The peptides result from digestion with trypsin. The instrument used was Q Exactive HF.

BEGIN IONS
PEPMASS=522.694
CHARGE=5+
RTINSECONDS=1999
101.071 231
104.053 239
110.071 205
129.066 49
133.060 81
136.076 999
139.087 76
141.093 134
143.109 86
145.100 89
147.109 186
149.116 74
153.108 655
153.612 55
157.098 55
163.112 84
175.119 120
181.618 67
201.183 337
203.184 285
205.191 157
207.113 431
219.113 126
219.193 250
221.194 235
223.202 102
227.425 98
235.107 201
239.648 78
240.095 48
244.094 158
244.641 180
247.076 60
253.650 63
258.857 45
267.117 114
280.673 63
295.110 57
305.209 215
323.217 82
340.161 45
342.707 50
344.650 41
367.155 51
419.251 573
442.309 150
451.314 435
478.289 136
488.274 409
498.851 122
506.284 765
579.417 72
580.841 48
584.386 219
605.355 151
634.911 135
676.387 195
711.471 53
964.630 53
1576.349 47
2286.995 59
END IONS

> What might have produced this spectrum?
[+304.2054]-NSVAYMDQQTGNLK[+304.2054]K[+304.2054], probability 99%

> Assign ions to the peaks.
mz,ion
451.31,y1 +K[+304.2054]
442.31,y2^2+ +K[+304.2054]
498.85,y3^2+ +L
584.39,y5^2+ +GN
634.91,y6^2+ +T
419.25,b1 +[+304.2054]-N
506.28,b2 +S
605.36,b3 +V
676.39,b4 +A
488.27,b2-H2O
478.29,a2
207.11,int. AY-CO
235.11,int. AY
295.11,int. YM
101.07,imm. Q
104.05,imm. M
136.08,imm. Y
305.21,whole tag